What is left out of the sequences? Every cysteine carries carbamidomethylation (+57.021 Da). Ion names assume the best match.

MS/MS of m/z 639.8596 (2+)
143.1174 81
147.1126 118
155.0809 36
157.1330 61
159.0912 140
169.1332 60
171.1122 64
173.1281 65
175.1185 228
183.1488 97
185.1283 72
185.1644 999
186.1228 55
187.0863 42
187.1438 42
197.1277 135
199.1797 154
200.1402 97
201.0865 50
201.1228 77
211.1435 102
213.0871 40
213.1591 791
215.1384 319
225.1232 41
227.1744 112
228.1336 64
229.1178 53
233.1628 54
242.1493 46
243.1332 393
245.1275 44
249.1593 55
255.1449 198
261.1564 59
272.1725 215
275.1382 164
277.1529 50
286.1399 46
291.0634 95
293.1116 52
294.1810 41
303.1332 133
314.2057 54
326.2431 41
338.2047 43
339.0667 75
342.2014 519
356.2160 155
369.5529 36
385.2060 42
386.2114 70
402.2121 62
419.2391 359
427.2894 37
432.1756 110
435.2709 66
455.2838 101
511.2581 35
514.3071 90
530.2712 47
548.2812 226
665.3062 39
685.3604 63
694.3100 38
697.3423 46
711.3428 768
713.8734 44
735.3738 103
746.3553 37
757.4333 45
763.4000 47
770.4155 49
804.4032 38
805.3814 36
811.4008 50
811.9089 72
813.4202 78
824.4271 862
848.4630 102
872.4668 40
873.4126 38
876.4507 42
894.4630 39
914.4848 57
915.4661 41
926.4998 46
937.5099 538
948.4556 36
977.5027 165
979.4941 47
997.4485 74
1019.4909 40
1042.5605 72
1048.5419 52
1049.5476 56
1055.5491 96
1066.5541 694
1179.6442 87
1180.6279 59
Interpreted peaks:
ion	m/z
y1	175.1185
a2	185.1644
int(IL-CO)	199.1797
b2	213.1591
int(LE-CO)	215.1384
int(LE-H2O)	225.1232
int(IL)	227.1744
int(LE)	243.1332
int(FP)	245.1275
int(LY-CO)	249.1593
y2-NH3	255.1449
y2	272.1725
int(LY)	277.1529
int(YE)	293.1116
a3	314.2057
int(LEI-H2O)	338.2047
b3	342.2014
int(LEI)	356.2160
y3-NH3	402.2121
y3	419.2391
a4	427.2894
b4	455.2838
y4-H2O	530.2712
y4	548.2812
y5	711.3428
y6	824.4271
y7	937.5099
y8-H2O	1048.5419
y8-H2O isotope	1049.5476
y8	1066.5541
y9	1179.6442
Candidates, best first:
1. VLEILYEFPR 0.99
PTMs: none; Formula: C62H95N13O16; Calculated monoisotopic mass: 1277.7020 Da; Matched intensity: 65%; Measured neutral mass: 1277.705 Da

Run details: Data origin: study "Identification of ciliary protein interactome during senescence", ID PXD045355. The biological source of the sample is Homo sapiens. Conditions of this sample: strain: RPTEC/TERT1; material: renal proximal tubular epithelial cells; genotype: APEX2 only; extract: streptavidin enrichment of biotinylated proteins. Proteolytic enzyme: trypsin. The instrument used was Q Exactive.